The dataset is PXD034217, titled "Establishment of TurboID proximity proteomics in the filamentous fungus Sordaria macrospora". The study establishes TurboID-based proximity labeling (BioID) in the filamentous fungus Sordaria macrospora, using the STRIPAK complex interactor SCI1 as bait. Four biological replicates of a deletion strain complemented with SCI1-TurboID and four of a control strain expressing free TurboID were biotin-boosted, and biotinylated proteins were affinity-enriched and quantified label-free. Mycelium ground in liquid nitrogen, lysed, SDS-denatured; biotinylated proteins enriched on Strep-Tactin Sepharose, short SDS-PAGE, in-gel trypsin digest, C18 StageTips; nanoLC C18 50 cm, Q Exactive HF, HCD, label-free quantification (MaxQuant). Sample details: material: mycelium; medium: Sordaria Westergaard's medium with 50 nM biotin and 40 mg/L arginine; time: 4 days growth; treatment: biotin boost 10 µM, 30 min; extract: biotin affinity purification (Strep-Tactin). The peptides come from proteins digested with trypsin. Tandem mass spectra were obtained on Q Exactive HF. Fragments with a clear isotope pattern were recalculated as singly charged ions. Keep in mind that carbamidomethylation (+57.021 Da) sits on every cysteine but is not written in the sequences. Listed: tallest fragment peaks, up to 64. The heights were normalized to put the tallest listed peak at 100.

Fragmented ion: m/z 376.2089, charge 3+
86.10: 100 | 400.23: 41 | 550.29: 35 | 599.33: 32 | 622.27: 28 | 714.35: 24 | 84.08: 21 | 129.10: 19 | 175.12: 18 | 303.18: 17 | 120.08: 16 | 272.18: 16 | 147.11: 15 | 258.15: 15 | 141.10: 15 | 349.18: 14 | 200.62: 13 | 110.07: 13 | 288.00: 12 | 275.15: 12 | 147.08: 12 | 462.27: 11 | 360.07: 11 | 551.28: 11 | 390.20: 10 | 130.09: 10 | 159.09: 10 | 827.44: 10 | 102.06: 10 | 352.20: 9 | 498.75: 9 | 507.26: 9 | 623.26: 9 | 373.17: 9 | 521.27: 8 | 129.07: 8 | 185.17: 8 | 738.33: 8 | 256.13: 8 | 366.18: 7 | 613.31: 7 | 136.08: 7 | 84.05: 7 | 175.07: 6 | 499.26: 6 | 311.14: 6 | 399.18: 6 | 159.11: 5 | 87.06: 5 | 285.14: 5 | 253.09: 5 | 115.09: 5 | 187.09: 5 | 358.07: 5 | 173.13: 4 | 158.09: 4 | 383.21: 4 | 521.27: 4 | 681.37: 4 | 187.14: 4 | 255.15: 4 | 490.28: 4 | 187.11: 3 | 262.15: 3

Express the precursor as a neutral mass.
1125.605 Da, obtained as 3 × (m/z − 1.00728).

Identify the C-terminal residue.
Arginine, i.e. R.

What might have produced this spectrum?
- LWIDHISSR | highly likely, 90%

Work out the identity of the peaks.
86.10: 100 immonium L/I | 400.23: 41 n/a | 550.29: 35 n/a | 599.33: 32 y(5) | 622.27: 28 n/a | 714.35: 24 y(6) | 84.08: 21 n/a | 129.10: 19 n/a | 175.12: 18 y(1) | 303.18: 17 n/a | 120.08: 16 n/a | 272.18: 16 a(2) | 147.11: 15 n/a | 258.15: 15 n/a | 141.10: 15 n/a | 349.18: 14 y(3) | 200.62: 13 n/a | 110.07: 13 immonium H | 288.00: 12 n/a | 275.15: 12 n/a | 147.08: 12 n/a | 462.27: 11 y(4) | 360.07: 11 n/a | 551.28: 11 n/a | 390.20: 10 n/a | 130.09: 10 n/a | 159.09: 10 immonium W | 827.44: 10 y(7) | 102.06: 10 n/a | 352.20: 9 n/a | 498.75: 9 y(8)-NH3²⁺ | 507.26: 9 y(8)²⁺ | 623.26: 9 n/a | 373.17: 9 n/a | 521.27: 8 n/a | 129.07: 8 n/a | 185.17: 8 n/a | 738.33: 8 n/a | 256.13: 8 n/a | 366.18: 7 IDH internal | 613.31: 7 n/a | 136.08: 7 n/a | 84.05: 7 n/a | 175.07: 6 n/a | 499.26: 6 n/a | 311.14: 6 n/a | 399.18: 6 n/a | 159.11: 5 n/a | 87.06: 5 n/a | 285.14: 5 n/a | 253.09: 5 n/a | 115.09: 5 n/a | 187.09: 5 n/a | 358.07: 5 n/a | 173.13: 4 n/a | 158.09: 4 y(1)-NH3 | 383.21: 4 n/a | 521.27: 4 n/a | 681.37: 4 n/a | 187.14: 4 n/a | 255.15: 4 n/a | 490.28: 4 n/a | 187.11: 3 n/a | 262.15: 3 y(2)

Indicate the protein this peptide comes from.
Glutathione S-transferase (SMACR_01241, A0A8S8ZHI3), residues 187 to 195.

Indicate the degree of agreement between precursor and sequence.
The expected m/z is 376.2050, making the error +10.4 ppm.

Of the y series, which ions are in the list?
y1, y2, y3, y4, y5, y6, y7 and y8.